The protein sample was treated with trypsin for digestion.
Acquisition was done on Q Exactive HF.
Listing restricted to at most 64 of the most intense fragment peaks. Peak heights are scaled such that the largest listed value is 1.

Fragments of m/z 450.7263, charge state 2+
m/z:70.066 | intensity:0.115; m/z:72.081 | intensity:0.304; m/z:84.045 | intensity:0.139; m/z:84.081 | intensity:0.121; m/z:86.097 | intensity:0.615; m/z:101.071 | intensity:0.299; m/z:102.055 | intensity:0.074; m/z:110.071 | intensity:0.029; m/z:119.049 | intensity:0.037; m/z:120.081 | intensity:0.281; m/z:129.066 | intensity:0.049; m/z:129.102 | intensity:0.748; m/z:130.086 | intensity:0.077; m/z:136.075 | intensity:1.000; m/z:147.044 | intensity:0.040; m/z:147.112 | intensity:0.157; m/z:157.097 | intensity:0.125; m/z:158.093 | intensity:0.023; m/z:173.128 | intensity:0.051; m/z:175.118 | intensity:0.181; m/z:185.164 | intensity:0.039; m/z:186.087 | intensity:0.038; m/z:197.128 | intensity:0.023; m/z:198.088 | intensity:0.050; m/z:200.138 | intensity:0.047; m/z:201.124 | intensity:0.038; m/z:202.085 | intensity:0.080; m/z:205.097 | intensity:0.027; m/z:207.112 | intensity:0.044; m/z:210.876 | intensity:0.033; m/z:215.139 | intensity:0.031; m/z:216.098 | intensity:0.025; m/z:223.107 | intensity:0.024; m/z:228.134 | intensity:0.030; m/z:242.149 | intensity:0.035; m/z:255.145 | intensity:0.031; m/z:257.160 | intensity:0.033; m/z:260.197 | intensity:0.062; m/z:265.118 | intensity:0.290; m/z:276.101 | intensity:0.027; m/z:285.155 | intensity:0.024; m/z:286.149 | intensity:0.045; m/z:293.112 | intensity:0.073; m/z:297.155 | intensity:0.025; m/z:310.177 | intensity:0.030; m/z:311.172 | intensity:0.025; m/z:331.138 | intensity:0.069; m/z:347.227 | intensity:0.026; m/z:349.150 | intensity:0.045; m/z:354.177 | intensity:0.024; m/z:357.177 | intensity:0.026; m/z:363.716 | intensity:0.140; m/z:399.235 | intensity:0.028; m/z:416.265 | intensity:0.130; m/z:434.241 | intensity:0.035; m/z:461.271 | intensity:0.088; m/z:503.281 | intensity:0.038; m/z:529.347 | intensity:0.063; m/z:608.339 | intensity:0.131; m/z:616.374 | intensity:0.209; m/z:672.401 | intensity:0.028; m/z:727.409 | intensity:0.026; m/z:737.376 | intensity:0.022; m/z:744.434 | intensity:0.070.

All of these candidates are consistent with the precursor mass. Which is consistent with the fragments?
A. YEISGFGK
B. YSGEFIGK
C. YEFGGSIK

C, YEFGGSIK. Tally of matched b and y ions: 4 for A, 2 for B and 7 for C.

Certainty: confident
Labelled peaks:
ion	m/z
E-H2O immonium	84.045
K-NH3 immonium	84.081
L/I immonium	86.097
E immonium	102.055
F immonium	120.081
y1-H2O	129.102
y1-NH3	130.086
Y immonium	136.075
y1	147.112
internal SI-CO	173.128
internal SI	201.124
internal FG	205.097
y2	260.197
a2	265.118
b2	293.112
y3	347.227
internal FGGS	349.150
y5	461.271
y6	608.339
y7	737.376